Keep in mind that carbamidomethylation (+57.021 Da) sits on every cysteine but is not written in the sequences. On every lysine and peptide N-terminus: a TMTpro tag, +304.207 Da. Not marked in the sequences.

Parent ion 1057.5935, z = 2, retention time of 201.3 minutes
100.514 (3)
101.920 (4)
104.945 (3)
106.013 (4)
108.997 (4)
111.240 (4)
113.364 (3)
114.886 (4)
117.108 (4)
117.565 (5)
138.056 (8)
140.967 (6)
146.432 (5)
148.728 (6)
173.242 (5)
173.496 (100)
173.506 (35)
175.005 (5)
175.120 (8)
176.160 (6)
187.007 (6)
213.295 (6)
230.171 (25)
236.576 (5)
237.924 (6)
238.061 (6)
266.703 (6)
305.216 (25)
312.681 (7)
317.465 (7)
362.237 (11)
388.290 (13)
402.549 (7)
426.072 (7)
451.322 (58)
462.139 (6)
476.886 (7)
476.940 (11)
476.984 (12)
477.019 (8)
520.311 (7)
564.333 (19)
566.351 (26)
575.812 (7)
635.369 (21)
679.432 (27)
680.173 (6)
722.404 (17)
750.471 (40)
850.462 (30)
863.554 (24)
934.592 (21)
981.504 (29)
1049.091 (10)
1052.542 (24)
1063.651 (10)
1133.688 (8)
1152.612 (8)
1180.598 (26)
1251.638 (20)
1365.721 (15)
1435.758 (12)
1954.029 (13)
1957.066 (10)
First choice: GTTASQMAQALALDK
Estimated probability: 99%
Modifications: only the fixed ones
Elemental formula: C78[13C]14H158N20[15N]4O29S
Explained intensity: 50%
Bonds covered: 13 of 14
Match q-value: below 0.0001
Residues the ladder does not order: none
Ions assigned: {"y1+": 451.322, "y2+": 566.351, "y3+": 679.432, "y4+": 750.471, "y5+": 863.554, "y6+": 934.592, "y8+": 1133.688, "b1+": 362.237, "b3+": 564.333, "b4+": 635.369, "b5+": 722.404, "b6+": 850.462, "b7+": 981.504, "b8+": 1052.542, "b9+": 1180.598, "b10+": 1251.638, "b12+": 1435.758, "precursor-NH3++": 1049.091, "whole tag": 305.216}

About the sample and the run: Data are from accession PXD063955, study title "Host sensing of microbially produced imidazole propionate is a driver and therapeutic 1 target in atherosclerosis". The sample was prepared from Mus musculus. For digestion, trypsin was used. These are HCD spectra acquired on Orbitrap Fusion.